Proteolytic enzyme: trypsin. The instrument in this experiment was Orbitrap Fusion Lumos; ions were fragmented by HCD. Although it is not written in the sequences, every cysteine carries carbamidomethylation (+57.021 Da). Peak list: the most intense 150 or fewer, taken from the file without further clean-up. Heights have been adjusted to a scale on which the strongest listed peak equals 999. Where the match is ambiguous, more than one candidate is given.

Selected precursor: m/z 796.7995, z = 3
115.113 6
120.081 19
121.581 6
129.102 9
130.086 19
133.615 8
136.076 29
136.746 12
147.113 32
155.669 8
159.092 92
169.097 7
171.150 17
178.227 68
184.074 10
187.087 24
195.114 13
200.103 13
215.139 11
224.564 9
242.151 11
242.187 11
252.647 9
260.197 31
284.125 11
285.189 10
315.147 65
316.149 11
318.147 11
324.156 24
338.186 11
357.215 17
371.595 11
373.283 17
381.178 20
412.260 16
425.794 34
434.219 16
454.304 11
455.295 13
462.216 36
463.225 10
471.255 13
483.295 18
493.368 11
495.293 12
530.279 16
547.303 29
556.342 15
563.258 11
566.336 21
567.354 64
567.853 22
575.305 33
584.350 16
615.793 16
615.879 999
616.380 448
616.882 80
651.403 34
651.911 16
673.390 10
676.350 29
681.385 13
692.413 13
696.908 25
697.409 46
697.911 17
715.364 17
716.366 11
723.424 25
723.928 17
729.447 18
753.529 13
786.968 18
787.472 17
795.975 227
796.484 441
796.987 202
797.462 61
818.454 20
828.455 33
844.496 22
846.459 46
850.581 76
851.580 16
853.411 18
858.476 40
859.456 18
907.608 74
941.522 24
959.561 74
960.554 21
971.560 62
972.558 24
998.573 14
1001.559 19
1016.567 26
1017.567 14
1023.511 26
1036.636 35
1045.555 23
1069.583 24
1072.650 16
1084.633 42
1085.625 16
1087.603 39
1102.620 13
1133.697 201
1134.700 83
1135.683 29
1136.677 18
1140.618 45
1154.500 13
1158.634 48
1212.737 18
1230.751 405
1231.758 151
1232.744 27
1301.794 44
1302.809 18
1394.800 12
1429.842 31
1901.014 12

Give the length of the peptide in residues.
It has 24 residues.

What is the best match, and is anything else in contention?
* GAWFLTGLLGAAPPEGPGPLLLIK - 0.99

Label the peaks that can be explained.
615.879 is y12++, 616.380 is y12++ M+1, 1230.751 is y12, 1133.697 is y11, 1231.758 is y12 M+1, 159.092 is imm. W, 1134.700 is y11 M+1, 616.882 is y12++ M+2, 850.581 is y8, 907.608 is y9, 315.147 is b3, 567.354 is y11++, 1158.634 is b12, 846.459 is b8, 1140.618 is b12-H2O, 1301.794 is y13, 1087.603 is b11, 462.216 is b4, 1036.636 is y10, 425.794 is y8++, 651.403 is y13++, 828.455 is b8-H2O, 575.305 is b5, 147.113 is y1, 260.197 is y2, 1429.842 is y15, 547.303 is a5, 676.350 is b6, 1016.567 is b10, 1069.583 is b11-H2O, 324.156 is int(PPE), 941.522 is b9-H2O, 567.853 is y11++ M+1, 381.178 is int(PPEG), 130.086 is y1-NH3, 120.081 is imm. F, 1212.737 is y12-H2O, 373.283 is y3, 715.364 is b7-H2O, 651.911 is y13++ M+1, 434.219 is a4, 851.580 is y8 M+1, 1017.567 is b10 M+1, 753.529 is y7, 200.103 is int(GAA), 195.114 is int(PP), 716.366 is b7-H2O M+1, 284.125 is int(PEG), 215.139 is int(LT), 454.304 is y9++, 242.187 is y2-H2O, 242.151 is int(LGA), 316.149 is b3 M+1, 129.102 is y1-H2O, 169.097 is int(AP)

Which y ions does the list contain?
y1, y2, y3, y7, y8, y9, y10, y11, y12, y13 and y15.

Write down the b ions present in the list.
b3, b4, b5, b6, b8, b10, b11 and b12.

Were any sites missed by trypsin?
It has none.

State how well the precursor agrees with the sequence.
Theoretical m/z = 796.7945, thus error = +6.3 ppm.